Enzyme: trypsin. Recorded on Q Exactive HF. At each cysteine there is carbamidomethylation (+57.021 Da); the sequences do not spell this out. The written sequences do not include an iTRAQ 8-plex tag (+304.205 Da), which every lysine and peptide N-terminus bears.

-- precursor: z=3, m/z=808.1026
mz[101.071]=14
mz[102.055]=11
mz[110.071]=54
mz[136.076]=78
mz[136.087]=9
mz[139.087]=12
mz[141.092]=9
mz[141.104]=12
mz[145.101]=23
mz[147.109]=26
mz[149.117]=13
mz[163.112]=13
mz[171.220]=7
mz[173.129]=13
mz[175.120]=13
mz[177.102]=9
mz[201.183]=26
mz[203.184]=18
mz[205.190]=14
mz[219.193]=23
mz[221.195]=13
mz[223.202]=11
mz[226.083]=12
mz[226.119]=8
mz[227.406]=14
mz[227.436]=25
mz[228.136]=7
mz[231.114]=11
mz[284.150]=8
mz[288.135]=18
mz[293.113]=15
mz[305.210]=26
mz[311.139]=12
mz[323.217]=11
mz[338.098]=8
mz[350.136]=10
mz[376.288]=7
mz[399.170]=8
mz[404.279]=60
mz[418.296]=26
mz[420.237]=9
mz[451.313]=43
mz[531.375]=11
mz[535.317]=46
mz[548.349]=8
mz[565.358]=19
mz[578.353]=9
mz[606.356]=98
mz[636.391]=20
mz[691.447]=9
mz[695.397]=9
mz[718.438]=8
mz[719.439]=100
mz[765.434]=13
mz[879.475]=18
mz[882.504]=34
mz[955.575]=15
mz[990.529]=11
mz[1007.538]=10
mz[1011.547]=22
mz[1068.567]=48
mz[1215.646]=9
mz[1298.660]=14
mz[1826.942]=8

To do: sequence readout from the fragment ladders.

Precursor neutral mass is 2421.286 Da (m/z 808.1026, charge state 3+).

The y ladder begins at 19.018 (water plus a proton) and is read from the C-terminus:
y1 451.313: +432.295 = K(+304.21)
y2 565.358: +114.045 = N
y3 636.391: +71.033 = A
y4 765.434: +129.043 = E
y5 879.475: +114.041 = N
y6 1007.538: +128.063 = Q
The gap from the last y ion to the whole peptide (MH+) is 1414.76, which corresponds to an unassigned stretch

Series: b; read from: N-terminus; start: a proton (1.007):
b1 404.279: +403.272 = V with the terminal +304.21
b2 535.317: +131.038 = M
b3 606.356: +71.039 = A
b4 719.439: +113.083 = L/I
b5 882.504: +163.065 = Y
b6 1011.547: +129.043 = E
b7 1068.567: +57.020 = G
b8 1215.646: +147.079 = F

Joining the ladders at b 1215.646 and y 1007.538: 200.12 = perhaps L/I + S, or T + V (order unknown)

Together the steps give VMALYEGF[gap 200.12]QNEANK, with each open stretch written as its mass. L = Leu or Ile.

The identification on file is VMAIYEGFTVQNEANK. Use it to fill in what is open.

- TV: calculated 200.116, observed 200.12
Calculated mass 2421.282 Da; observed 2421.286 Da.

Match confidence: secure
Peaks accounted for:
101.071 immonium Q
102.055 immonium E
136.076 immonium Y
293.113 YE internal
305.210 cleaved tag
350.136 YEG internal
376.288 a(1)
404.279 b(1)
451.313 y(1)
535.317 b(2)
565.358 y(2)
578.353 a(3)
606.356 b(3)
636.391 y(3)
691.447 a(4)
719.439 b(4)
765.434 y(4)
879.475 y(5)
882.504 b(5)
990.529 y(6)-NH3
1007.538 y(6)
1011.547 b(6)
1068.567 b(7)
1215.646 b(8)
1298.660 b(9)-H2O